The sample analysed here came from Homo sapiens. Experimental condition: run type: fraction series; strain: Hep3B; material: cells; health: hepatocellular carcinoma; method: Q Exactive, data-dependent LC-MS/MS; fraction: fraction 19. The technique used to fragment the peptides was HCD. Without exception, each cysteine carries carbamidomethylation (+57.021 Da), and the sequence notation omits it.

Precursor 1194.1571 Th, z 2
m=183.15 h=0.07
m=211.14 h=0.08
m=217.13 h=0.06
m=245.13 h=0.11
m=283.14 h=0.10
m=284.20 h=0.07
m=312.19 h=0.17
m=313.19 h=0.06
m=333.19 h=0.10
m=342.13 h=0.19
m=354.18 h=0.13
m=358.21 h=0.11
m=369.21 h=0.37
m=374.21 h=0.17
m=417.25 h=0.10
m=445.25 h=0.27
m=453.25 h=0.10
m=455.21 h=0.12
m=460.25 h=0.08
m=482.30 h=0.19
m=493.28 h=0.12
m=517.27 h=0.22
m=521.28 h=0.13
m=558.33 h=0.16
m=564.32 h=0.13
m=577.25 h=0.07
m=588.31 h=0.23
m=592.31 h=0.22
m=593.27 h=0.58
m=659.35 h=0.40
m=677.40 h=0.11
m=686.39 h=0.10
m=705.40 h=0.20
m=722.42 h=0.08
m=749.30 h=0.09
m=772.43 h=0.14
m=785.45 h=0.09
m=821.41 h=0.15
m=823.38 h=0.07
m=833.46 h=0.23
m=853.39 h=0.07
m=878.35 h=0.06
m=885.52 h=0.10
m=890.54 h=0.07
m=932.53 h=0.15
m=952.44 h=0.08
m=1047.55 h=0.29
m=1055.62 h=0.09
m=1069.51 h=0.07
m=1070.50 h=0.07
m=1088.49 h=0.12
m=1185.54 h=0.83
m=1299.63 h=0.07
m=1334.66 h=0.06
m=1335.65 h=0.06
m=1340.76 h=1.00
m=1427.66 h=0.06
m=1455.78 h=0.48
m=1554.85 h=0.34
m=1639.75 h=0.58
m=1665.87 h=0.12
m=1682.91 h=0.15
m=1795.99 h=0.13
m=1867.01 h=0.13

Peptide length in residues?
25 residues in total.

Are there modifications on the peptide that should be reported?
Modifications to report: none.

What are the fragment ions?
460.25 y6; 517.27 y7; 588.31 y8; 659.35 y9; 772.43 y10; 885.52 y11; 1055.62 y13; 1340.76 y16; 1455.78 y17; 1554.85 y18; 1682.91 y19; 1795.99 y20; 245.13 b2; 358.21 b3; 521.28 b4; 592.31 b5; 705.40 b6; 833.46 b7; 932.53 b8; 1047.55 b9; 1665.87 y19-NH3; 217.13 a2; 493.28 a4; 564.32 a5; 677.40 a6; 183.15 int. PL-CO; 211.14 int. PL; 284.20 int. GLL; 313.19 int. ALQ; 374.21 int. PLY; 445.25 int. PLYA; 558.33 int. PLYAL; 686.39 int. PLYALQ

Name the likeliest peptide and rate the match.
  FPLYALQVDPSTGLLIAAGGGGAAK (0.99)

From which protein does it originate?
Guanine nucleotide-exchange factor SEC12 (PREB, Q9HCU5), residues 14 to 38.